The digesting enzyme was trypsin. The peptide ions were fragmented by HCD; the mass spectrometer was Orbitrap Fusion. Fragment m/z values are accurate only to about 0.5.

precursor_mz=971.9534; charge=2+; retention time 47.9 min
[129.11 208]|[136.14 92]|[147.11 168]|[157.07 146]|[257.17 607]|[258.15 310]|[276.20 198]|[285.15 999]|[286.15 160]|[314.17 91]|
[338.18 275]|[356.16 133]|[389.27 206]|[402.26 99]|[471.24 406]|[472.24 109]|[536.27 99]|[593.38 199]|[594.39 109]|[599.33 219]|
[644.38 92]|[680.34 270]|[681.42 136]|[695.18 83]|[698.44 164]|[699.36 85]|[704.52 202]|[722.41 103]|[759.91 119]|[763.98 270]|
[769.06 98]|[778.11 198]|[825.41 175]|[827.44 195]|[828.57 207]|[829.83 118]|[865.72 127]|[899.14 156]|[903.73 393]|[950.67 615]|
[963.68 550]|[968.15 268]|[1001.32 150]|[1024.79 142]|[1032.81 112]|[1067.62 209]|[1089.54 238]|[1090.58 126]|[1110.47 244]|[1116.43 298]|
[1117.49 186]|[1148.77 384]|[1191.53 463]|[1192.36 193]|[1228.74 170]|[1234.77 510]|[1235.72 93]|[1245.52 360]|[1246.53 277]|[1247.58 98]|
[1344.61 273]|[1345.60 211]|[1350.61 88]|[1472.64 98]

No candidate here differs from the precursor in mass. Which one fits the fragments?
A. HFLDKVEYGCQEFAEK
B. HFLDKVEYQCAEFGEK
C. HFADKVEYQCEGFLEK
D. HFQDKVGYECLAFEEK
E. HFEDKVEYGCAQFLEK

C = HFADKVEYQCEGFLEK.

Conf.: very strong, 99%
Identified fragments:
- 129.11: y1-H2O
- 136.14: imm. Y
- 147.11: y1
- 257.17: a2
- 276.20: y2
- 285.15: b2
- 338.18: b3-H2O
- 356.16: b3
- 389.27: y3
- 471.24: b4
- 472.24: b4 isotope
- 536.27: y4
- 593.38: y5
- 599.33: b5
- 680.34: b6-H2O
- 698.44: b6
- 699.36: b6 isotope
- 722.41: y6
- 825.41: y7
- 827.44: b7
- 829.83: y14++
- 899.14: b15++
- 903.73: y15++
- 1116.43: y9
- 1117.49: y9 isotope
- 1245.52: y10
- 1246.53: y10 isotope
- 1344.61: y11
- 1345.60: y11 isotope
- 1350.61: b11
- 1472.64: y12